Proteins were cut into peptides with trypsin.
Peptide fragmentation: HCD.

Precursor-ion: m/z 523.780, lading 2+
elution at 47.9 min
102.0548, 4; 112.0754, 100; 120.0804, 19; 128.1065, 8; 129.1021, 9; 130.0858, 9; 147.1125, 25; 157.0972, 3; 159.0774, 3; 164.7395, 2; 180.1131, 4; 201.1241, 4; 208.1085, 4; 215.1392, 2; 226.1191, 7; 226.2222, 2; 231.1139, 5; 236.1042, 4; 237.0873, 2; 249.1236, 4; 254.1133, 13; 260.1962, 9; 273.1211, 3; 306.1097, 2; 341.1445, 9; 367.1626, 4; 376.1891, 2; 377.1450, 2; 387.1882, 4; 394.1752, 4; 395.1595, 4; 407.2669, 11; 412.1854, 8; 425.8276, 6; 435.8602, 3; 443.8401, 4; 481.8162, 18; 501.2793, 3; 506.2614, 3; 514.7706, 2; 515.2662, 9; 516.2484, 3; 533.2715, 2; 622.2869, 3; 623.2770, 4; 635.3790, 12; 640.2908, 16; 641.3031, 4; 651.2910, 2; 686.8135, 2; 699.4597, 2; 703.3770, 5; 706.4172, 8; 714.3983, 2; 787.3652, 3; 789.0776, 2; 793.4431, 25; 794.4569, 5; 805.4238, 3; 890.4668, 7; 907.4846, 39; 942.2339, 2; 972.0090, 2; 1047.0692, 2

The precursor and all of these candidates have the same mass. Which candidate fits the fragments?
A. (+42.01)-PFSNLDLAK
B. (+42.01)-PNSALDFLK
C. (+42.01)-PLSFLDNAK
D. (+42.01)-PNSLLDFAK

B.

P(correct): 0.99
Assignments: 112.0754 a1, 907.4846 y8, 147.1125 y1, 793.4431 y7, 120.0804 imm(F), 640.2908 b6, 254.1133 b2, 635.3790 y5, 407.2669 y3, 129.1021 y1-18, 341.1445 b3, 130.0858 y1-17, 260.1962 y2, 515.2662 prec-17(2+), 706.4172 y6, 412.1854 b4, 890.4668 y8-17, 226.1191 a2, 236.1042 b2-18, 623.2770 b6-17, 395.1595 b4-17, 394.1752 b4-18, 387.1882 internal-SALD, 622.2869 b6-18, 787.3652 b7, 273.1211 internal-NSA, 159.0774 internal-SA, 514.7706 prec-18(2+), 237.0873 b2-17, 376.1891 internal-LDF